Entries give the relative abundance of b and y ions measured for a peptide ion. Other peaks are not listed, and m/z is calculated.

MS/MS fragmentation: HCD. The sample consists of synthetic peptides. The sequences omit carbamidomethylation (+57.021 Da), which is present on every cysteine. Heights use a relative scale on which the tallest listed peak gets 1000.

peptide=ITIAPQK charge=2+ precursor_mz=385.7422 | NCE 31
147.113 ... 85 "y1" / 215.139 ... 319 "b2" / 275.171 ... 39 "y2" / 278.676 ... 15 "y5++" / 328.223 ... 7 "b3"
329.200 ... 17 "y6++" / 372.224 ... 1000 "y3" / 399.260 ... 10 "b4" / 443.261 ... 417 "y4" / 556.345 ... 610 "y5"
624.372 ... 5 "b6" / 657.393 ... 604 "y6"

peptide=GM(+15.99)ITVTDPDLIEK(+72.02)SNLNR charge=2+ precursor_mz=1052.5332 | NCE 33
175.119 ... 142 "y1" / 205.064 ... 325 "b2" / 289.162 ... 20 "y2" / 318.148 ... 92 "b3" / 402.246 ... 27 "y3"
419.196 ... 114 "b4" / 516.289 ... 24 "y4" / 518.264 ... 34 "b5" / 603.321 ... 92 "y5" / 619.312 ... 15 "b6"
685.867 ... 30 "y11++" / 803.437 ... 115 "y6" / 932.480 ... 173 "y7" / 1045.564 ... 115 "y8" / 1158.648 ... 217 "y9"
1273.675 ... 47 "y10" / 1370.727 ... 1000 "y11" / 1485.754 ... 169 "y12" / 1586.802 ... 361 "y13" / 1685.870 ... 82 "y14"
1786.918 ... 55 "y15"

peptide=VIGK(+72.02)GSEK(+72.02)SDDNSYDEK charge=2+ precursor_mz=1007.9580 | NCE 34
147.113 ... 224 "y1" / 213.160 ... 539 "b2" / 270.181 ... 122 "b3" / 276.155 ... 534 "y2" / 391.182 ... 454 "y3"
470.297 ... 151 "b4" / 554.246 ... 437 "y4" / 641.278 ... 358 "y5" / 755.321 ... 499 "y6" / 870.348 ... 351 "y7"
985.375 ... 360 "y8" / 1072.406 ... 1000 "y9" / 1272.523 ... 618 "y10" / 1401.565 ... 139 "y11" / 1488.597 ... 165 "y12"
1545.619 ... 1000 "y13" / 1802.756 ... 210 "y15"

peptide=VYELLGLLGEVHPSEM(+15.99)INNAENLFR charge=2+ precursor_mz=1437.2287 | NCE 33
175.119 ... 1000 "y1" / 263.139 ... 470 "b2" / 322.187 ... 178 "y2" / 392.182 ... 556 "b3" / 505.266 ... 394 "b4"
549.314 ... 277 "y4" / 675.371 ... 659 "b6" / 788.455 ... 615 "b7" / 901.539 ... 201 "b8" / 977.480 ... 225 "y8"
1323.731 ... 435 "b12" / 1420.783 ... 423 "b13" / 1550.727 ... 581 "y13"

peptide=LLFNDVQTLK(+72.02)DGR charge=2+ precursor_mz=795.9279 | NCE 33
175.119 ... 280 "y1" / 227.175 ... 540 "b2" / 232.140 ... 507 "y2" / 347.167 ... 242 "y3" / 374.244 ... 65 "b3"
488.287 ... 34 "b4" / 547.283 ... 361 "y4" / 603.314 ... 84 "b5" / 660.367 ... 224 "y5" / 761.415 ... 643 "y6"
889.474 ... 1000 "y7" / 988.542 ... 656 "y8" / 1103.569 ... 523 "y9" / 1217.612 ... 673 "y10" / 1364.680 ... 554 "y11"
1477.765 ... 37 "y12"

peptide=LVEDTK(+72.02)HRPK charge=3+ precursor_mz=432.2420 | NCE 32
147.113 ... 63 "y1" / 213.160 ... 146 "b2" / 244.166 ... 130 "y2" / 269.166 ... 14 "y4++" / 369.224 ... 18 "y5++"
400.267 ... 108 "y3" / 419.748 ... 237 "y6++" / 448.230 ... 6 "b7++" / 457.229 ... 2 "b4" / 477.262 ... 172 "y7++"
526.280 ... 6 "b8++" / 537.326 ... 171 "y4" / 541.783 ... 1000 "y8++" / 558.277 ... 1 "b5" / 591.317 ... 552 "y9++"
737.442 ... 30 "y5" / 838.489 ... 22 "y6" / 953.516 ... 37 "y7" / 1082.559 ... 5 "y8"

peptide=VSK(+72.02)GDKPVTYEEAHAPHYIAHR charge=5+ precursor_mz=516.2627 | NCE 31
175.119 ... 599 "y1" / 187.108 ... 458 "b2" / 248.653 ... 90 "y4++" / 280.140 ... 118 "b5++" / 330.185 ... 1000 "y5++"
367.862 ... 121 "y9+++" / 383.215 ... 948 "y3" / 387.224 ... 22 "b3" / 391.541 ... 31 "y10+++" / 392.714 ... 161 "b7++"
398.714 ... 211 "y6++" / 434.555 ... 25 "y11+++" / 447.241 ... 260 "y7++" / 469.233 ... 124 "b12+++" / 477.569 ... 75 "y12+++"
482.759 ... 231 "y8++" / 492.772 ... 34 "b9++" / 496.299 ... 521 "y4" / 531.923 ... 209 "y13+++" / 551.289 ... 447 "y9++"
559.272 ... 235 "b5" / 562.277 ... 102 "b15+++" / 565.606 ... 334 "y14+++" / 586.807 ... 273 "y10++" / 598.629 ... 35 "y15+++"
630.980 ... 239 "y16+++" / 638.825 ... 36 "b11++" / 651.329 ... 205 "y11++" / 659.362 ... 399 "y5" / 687.367 ... 38 "b6"
703.346 ... 12 "b12++" / 712.020 ... 44 "y18+++" / 715.850 ... 514 "y12++" / 731.027 ... 432 "y19+++" / 732.364 ... 147 "b19+++"
784.420 ... 54 "b7" / 796.421 ... 91 "y6" / 797.381 ... 236 "y13++" / 797.733 ... 65 "y20+++" / 842.912 ... 29 "b15++"
847.905 ... 487 "y14++" / 893.474 ... 625 "y7" / 945.966 ... 62 "y16++" / 964.511 ... 77 "y8" / 1147.599 ... 16 "b10"
1172.607 ... 24 "y10" / 1301.650 ... 22 "y11"

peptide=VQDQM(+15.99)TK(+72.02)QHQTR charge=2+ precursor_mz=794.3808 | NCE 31
175.119 ... 426 "y1" / 228.134 ... 733 "b2" / 276.167 ... 325 "y2" / 343.161 ... 256 "b3" / 404.225 ... 480 "y3"
471.220 ... 153 "b4" / 541.284 ... 1000 "y4" / 559.275 ... 21 "y8++" / 623.304 ... 55 "y9++" / 669.343 ... 678 "y5"
680.817 ... 703 "y10++" / 719.303 ... 113 "b6" / 744.847 ... 269 "y11++" / 869.459 ... 421 "y6" / 970.506 ... 726 "y7"
1117.542 ... 287 "y8" / 1184.536 ... 47 "b9" / 1312.595 ... 93 "b10" / 1360.627 ... 342 "y10" / 1413.643 ... 55 "b11"

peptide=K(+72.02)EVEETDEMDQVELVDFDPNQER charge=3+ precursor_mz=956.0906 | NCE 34
175.119 ... 196 "y1" / 304.162 ... 19 "y2" / 322.162 ... 18 "y5++" / 330.166 ... 115 "b2" / 429.234 ... 96 "b3"
432.220 ... 31 "y3" / 546.263 ... 18 "y4" / 558.277 ... 53 "b4" / 643.316 ... 1000 "y5" / 687.320 ... 51 "b5"
758.343 ... 69 "y6" / 788.367 ... 26 "b6" / 903.394 ... 66 "b7" / 905.411 ... 127 "y7" / 1020.438 ... 225 "y8"
1032.437 ... 116 "b8" / 1119.506 ... 133 "y9" / 1163.477 ... 27 "b9" / 1232.591 ... 78 "y10" / 1278.504 ... 41 "b10"
1361.633 ... 62 "y11"

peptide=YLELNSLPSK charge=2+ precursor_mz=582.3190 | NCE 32
147.113 ... 392 "y1" / 234.145 ... 86 "y2" / 266.160 ... 23 "y5++" / 277.155 ... 630 "b2" / 323.182 ... 52 "y6++"
331.198 ... 1000 "y3" / 406.197 ... 183 "b3" / 444.282 ... 37 "y4" / 500.787 ... 21 "y9++" / 531.314 ... 152 "y5"
633.324 ... 18 "b5" / 645.357 ... 218 "y6" / 720.356 ... 27 "b6" / 758.441 ... 367 "y7" / 887.483 ... 559 "y8"
1000.567 ... 133 "y9"

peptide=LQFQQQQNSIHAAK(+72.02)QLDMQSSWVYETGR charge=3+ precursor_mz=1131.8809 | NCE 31
175.119 ... 326 "y1" / 232.140 ... 308 "y2" / 242.150 ... 1000 "b2" / 333.188 ... 493 "y3" / 389.218 ... 255 "b3"
462.231 ... 386 "y4" / 499.241 ... 87 "y8++" / 517.277 ... 95 "b4" / 625.294 ... 746 "y5" / 645.336 ... 266 "b5"
672.306 ... 100 "y11++" / 712.357 ... 138 "b12++" / 724.362 ... 488 "y6" / 747.876 ... 20 "b13++" / 847.934 ... 85 "b14++"
901.453 ... 22 "b7" / 910.442 ... 609 "y7" / 985.967 ... 17 "y16++" / 997.474 ... 370 "y8" / 1015.496 ... 68 "b8"
1021.486 ... 224 "y17++" / 1026.019 ... 86 "b17++" / 1084.506 ... 741 "y9" / 1090.016 ... 231 "y18++" / 1091.539 ... 155 "b18++"
1146.557 ... 46 "y19++" / 1155.568 ... 23 "b19++" / 1190.073 ... 10 "y20++" / 1212.564 ... 367 "y10" / 1215.612 ... 52 "b10"
1247.095 ... 68 "y21++" / 1335.640 ... 9 "b22++" / 1343.605 ... 359 "y11" / 1352.671 ... 141 "b11" / 1375.154 ... 25 "y23++"
1423.708 ... 109 "b12" / 1439.183 ... 97 "y24++" / 1458.632 ... 415 "y12" / 1494.745 ... 116 "b13" / 1503.212 ... 25 "y25++"
1571.716 ... 72 "y13" / 1576.746 ... 31 "y26++" / 1581.751 ... 27 "b26++" / 1699.774 ... 51 "y14" / 1822.919 ... 40 "b15"
1899.891 ... 16 "y15" / 1970.928 ... 35 "y16"